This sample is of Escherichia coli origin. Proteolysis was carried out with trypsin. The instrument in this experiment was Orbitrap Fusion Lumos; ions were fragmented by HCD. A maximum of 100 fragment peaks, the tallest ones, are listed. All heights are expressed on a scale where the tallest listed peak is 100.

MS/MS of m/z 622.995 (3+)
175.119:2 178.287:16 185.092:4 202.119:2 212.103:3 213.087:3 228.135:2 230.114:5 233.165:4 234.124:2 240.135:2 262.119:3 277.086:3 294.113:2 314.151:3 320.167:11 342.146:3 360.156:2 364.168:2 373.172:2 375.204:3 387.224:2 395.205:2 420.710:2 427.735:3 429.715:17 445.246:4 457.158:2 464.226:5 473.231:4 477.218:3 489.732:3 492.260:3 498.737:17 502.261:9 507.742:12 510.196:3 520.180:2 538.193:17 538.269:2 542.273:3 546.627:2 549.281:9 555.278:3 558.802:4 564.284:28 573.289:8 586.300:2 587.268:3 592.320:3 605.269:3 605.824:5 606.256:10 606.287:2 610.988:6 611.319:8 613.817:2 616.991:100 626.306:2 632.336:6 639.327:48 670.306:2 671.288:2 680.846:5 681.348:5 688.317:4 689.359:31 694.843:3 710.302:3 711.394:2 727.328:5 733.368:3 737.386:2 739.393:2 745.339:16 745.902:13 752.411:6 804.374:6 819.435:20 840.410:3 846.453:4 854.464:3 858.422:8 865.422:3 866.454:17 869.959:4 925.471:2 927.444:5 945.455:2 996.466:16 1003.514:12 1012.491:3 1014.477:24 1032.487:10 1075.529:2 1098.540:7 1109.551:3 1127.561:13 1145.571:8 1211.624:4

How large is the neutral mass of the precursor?
1865.963 Da; that is (m/z − 1.00728) times 3.

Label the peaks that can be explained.
616.991,precursor-H2O 3+
639.327,y5
689.359,y11 2+
819.435,y13 2+
866.454,y7
745.902,y12 2+
1003.514,y8
320.167,y5 2+
502.261,y8 2+
549.281,b9-H2O 2+
1098.540,b9-NH3
752.411,y6
632.336,y10 2+
605.824,b10-H2O 2+
230.114,b2
681.348,y11-NH3 2+ 13C
680.846,y11-NH3 2+
869.959,y14 2+
1211.624,b10-NH3
846.453,b7-H2O
558.802,y9 2+
212.103,b2-H2O
492.260,b8-H2O 2+
733.368,b6-H2O
542.273,y4
262.119,int(NF)
375.204,int(FIN)
213.087,b2-NH3
360.156,b3-NH3
395.205,y3
234.124,int(NF-CO)
586.300,b5-H2O
546.627,y13 3+
228.135,int(IN)
202.119,a2
175.119,y1
737.386,y12-NH3 2+

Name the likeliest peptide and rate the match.
1) QTFINFLHNLPFYGR [secure]